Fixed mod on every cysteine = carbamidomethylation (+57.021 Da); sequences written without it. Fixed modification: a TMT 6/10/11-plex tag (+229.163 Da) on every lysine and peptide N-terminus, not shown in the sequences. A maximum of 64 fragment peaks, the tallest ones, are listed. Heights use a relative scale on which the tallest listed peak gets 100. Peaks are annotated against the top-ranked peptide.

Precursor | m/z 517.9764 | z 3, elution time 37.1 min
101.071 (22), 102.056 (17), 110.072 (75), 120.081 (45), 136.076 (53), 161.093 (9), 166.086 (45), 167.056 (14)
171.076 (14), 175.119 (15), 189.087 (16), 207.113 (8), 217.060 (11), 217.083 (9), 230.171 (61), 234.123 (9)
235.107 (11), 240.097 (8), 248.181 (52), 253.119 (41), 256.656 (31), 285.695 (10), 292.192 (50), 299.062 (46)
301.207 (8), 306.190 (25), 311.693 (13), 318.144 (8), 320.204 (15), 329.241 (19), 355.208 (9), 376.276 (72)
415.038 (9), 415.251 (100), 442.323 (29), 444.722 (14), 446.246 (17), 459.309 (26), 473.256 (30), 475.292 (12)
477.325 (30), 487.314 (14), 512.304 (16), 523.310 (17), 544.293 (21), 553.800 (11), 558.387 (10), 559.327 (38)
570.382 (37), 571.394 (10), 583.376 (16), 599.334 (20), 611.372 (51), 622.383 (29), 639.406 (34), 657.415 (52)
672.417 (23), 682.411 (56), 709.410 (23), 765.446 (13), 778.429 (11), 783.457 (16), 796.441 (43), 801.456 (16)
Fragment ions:
376.276  y1
459.309  y2
622.383  y3
311.693  y3^2+
709.410  y4
355.208  y4^2+
796.441  y5
329.241  b1
442.323  b2
570.382  b3
657.415  b4
778.429  y5-H2O
639.406  b4-H2O
512.304  precursor-NH3^3+
101.071  imm(Q)
136.076  imm(Y)
230.171  tag ion
Top candidate: VIQSVSSYT[Dehydrated]K
Assignment confidence: 0.75
Could also be: VIQSVSS[Dehydrated]YTK (prob. 0.10)
Too few site-determining ions to place the modification firmly.
Protein: Auxilin (Dnajc6, A0A8I6AMT9); Location: 107-116; Organism: Rattus norvegicus; Measured neutral mass: 1550.907 Da

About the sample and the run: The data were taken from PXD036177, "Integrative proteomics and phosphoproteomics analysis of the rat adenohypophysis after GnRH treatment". In terms of species, the sample is from Rattus norvegicus. Experimental condition: material: adenohypophysis; multiplexed conditions: negative control and GnRH (gonadorelin) treated. Protease for the digest: trypsin. Setup: Q Exactive HF, HCD.